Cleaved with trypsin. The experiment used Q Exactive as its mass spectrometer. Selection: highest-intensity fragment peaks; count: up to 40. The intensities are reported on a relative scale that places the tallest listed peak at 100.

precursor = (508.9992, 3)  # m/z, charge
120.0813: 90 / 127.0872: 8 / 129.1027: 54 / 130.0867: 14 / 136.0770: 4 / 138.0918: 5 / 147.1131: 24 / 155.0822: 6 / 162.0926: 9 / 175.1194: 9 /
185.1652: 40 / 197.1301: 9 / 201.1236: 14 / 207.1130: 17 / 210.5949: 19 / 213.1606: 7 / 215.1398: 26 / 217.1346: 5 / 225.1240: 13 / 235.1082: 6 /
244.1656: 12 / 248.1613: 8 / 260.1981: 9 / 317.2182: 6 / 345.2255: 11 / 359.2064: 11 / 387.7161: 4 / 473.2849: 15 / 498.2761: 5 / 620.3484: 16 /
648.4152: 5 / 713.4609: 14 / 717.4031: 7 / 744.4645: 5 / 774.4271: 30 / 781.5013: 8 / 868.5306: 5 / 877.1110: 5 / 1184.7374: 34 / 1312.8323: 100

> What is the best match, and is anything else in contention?
VIKVVREITGLGLK
Assignment confidence: 0.99

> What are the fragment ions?
147.1131 is y1, 260.1981 is y2, 317.2182 is y3, 244.1656 is y5^2, 1184.7374 is y11, 1312.8323 is y12, 713.4609 is y13^2, 213.1606 is b2, 129.1027 is y1-H2O, 130.0867 is y1-NH3, 185.1652 is a2